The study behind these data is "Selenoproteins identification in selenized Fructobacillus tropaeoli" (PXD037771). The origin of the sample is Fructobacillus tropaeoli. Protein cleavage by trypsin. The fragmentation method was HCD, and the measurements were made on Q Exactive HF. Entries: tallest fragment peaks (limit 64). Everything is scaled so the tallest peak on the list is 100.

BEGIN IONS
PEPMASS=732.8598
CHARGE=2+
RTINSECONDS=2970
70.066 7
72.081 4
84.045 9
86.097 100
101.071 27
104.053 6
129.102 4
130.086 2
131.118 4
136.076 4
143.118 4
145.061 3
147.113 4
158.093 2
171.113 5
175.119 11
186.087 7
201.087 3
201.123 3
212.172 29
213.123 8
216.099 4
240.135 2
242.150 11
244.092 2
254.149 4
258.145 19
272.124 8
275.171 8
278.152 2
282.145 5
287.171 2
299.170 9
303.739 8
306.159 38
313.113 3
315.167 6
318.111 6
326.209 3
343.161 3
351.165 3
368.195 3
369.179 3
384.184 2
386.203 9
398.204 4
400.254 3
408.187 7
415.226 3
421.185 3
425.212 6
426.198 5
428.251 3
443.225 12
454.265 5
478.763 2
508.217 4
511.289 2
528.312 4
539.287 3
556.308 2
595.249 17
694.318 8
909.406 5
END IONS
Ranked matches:
- SGLQGISQVSSDMR 99%
Mods: none
Chemical formula: C58H101N19O23S
Monoisotopic mass: 1463.7038 Da
Backbone bonds with an ion: 11 of 13
Protein match: Acetate kinase (ackA, A0A3F3GYV1)
Position in protein: 286-299
Organism: Fructobacillus tropaeoli
Order taken from the database: S1-G2, S7-Q8
Fragment assignments: y(1) (175.12) | y(2) (306.16) | y(3) (421.19) | y(4) (508.22) | y(5) (595.25) | y(6) (694.32) | y(8) (909.41) | b(2) (145.06) | b(3) (258.15) | b(4) (386.20) | b(5) (443.23) | b(6) (556.31) | y(1)-NH3 (158.09) | b(3)-H2O (240.14) | b(4)-H2O (368.20) | b(4)-NH3 (369.18) | b(5)-H2O (425.21) | b(5)-NH3 (426.20) | b(6)-NH3 (539.29) | a(5) (415.23) | a(6) (528.31) | GL-CO internal (143.12) | GL internal (171.11) | QG internal (186.09) | IS internal (201.12) | SQ internal (216.10) | LQ internal (242.15) | GLQ internal (299.17) | SQV internal (315.17) | ISQV internal (428.25) | V immonium (72.08) | Q-NH3 immonium (84.05) | L/I immonium (86.10) | Q immonium (101.07) | M immonium (104.05)